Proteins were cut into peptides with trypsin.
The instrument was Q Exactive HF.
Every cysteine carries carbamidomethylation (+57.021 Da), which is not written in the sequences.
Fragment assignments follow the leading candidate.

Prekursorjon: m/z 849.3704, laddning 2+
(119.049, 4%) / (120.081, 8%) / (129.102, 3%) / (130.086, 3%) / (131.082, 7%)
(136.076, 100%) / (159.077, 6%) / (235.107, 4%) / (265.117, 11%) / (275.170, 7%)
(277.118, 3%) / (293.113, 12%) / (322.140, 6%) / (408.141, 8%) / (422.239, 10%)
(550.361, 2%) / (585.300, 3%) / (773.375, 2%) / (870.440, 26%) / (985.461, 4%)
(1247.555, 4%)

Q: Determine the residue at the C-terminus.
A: Lysine (K)

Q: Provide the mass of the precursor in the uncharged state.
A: The calculation (m/z − 1.00728) × 2 returns 1696.726 Da.

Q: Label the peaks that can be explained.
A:
  275.17 y3
  422.24 y4
  585.30 y5
  773.38 y7
  870.44 y8
  985.46 y9
  1247.56 y11
  159.08 b2
  322.14 b3
  129.10 y1-H2O
  130.09 y1-NH3
  131.08 a2
  235.11 internal AY
  265.12 internal TY
  293.11 internal YE
  408.14 internal YED
  120.08 immonium F
  136.08 immonium Y

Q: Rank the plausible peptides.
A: {"SAYEDFDPSTYFGAK": 0.99}

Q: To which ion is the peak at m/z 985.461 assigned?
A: m/z 985.461 is identified as y9, representing the last 9 residues (DPSTYFGAK), charge 1+.

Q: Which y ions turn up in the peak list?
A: y3, y4, y5, y7, y8, y9 and y11.